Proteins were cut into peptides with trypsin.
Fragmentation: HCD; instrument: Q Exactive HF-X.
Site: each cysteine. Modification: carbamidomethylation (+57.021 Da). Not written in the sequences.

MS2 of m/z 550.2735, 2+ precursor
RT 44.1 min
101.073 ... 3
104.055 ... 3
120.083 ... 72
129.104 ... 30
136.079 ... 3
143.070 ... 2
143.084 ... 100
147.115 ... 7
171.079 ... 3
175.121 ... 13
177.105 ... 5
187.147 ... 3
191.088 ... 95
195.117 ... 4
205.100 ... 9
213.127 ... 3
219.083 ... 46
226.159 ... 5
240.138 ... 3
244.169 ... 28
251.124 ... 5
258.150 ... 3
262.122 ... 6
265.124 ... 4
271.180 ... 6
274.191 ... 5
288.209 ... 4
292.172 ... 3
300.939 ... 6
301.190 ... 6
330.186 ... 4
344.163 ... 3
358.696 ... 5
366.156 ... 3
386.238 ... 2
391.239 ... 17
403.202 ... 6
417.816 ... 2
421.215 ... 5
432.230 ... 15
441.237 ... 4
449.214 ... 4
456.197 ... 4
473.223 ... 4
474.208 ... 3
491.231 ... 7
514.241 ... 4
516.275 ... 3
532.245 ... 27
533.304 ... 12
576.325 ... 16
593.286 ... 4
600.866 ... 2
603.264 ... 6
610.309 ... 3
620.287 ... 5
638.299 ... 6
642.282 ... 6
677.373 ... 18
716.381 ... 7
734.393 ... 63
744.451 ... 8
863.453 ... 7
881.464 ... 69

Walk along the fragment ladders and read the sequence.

The precursor sits at m/z 550.2735 with charge 2+, so the neutral mass is 1098.532 Da.

From the C-terminus, the y series, with water plus one proton (19.018) as its origin:
y1 147.115: +128.097 = K
y2 244.169: +97.054 = P
y3 391.239: +147.070 = F
y5 576.325: +185.086 = a gap, perhaps A + N, or G + Q
y6 677.373: +101.048 = T
y7 734.393: +57.020 = G
y8 881.464: +147.071 = F
How far from the last y ion to MH+? 218.08 = a gap, perhaps A + M(+15.99), or M + S

b series | from N-terminus | start H+ (1.007):
b2 219.083: +218.076 = a gap, perhaps A + M(+15.99), or M + S
b3 366.156: +147.073 = F

Sequence with mass gaps: [218.076]FGT[185.086]FPK.

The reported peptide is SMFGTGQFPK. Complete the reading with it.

SM accounts for the 218.076 gap (calc. 218.073).
GQ accounts for the 185.086 gap (calc. 185.080).
Calculated mass 1098.517 Da; observed 1098.532 Da.

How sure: confident, 99%
Identified fragments: 191.088: a2 | 120.083: immonium F | 881.464: y8 | 734.393: y7 | 219.083: b2 | 129.104: y1-H2O | 244.169: y2 | 677.373: y6 | 391.239: y3 | 576.325: y5 | 432.230: y8-H2O²⁺ | 205.100: internal FG | 147.115: y1 | 716.381: y7-H2O | 863.453: y8-H2O | 358.696: y7-H2O²⁺ | 226.159: y2-H2O | 177.105: internal FG-CO | 441.237: y8²⁺ | 330.186: y6-H2O²⁺ | 366.156: b3 | 104.055: immonium M | 101.073: immonium Q | 344.163: internal GTGQ